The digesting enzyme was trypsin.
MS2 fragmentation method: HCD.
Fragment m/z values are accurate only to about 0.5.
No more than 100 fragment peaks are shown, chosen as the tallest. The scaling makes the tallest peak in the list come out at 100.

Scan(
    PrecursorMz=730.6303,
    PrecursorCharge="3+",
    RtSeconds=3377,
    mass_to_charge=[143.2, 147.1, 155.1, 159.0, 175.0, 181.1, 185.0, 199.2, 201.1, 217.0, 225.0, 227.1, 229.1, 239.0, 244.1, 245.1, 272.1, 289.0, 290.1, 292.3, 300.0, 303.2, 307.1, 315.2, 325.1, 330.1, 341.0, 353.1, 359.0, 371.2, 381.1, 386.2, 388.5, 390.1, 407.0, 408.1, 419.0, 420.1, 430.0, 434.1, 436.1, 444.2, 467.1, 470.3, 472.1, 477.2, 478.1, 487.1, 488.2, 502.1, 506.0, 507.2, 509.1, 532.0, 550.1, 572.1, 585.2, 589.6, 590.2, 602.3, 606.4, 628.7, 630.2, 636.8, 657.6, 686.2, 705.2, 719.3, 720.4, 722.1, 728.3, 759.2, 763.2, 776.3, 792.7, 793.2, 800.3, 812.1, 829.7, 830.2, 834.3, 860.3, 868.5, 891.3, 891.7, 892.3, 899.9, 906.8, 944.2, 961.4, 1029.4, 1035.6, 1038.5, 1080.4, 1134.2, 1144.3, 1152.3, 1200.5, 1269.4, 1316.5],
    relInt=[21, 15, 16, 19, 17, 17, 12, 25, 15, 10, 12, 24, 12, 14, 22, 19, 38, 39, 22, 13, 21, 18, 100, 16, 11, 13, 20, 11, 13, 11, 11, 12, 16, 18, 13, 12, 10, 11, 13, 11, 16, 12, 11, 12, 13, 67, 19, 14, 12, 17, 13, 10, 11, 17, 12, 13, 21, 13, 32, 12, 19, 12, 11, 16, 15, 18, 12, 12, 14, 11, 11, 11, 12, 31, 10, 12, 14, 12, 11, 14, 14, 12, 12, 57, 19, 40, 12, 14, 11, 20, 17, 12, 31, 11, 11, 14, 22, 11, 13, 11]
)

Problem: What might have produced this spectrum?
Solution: C[Carbamidomethyl]QFNNEEDDFGDEIGIC[Carbamidomethyl]K (prob. 99%)

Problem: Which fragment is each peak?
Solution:
y(1)	147.1
y(2)	307.1
y(3)	420.1
y(4)	477.2
y(5)	590.2
y(6)	719.3
y(7)	834.3
y(8)	891.3
y(9)	1038.5
b(2)	289.0
b(3)	436.1
b(4)	550.1
b(6)	793.2
b(9)	1152.3
b(2)-NH3	272.1
b(6)-NH3	776.3
y(4)+i	478.1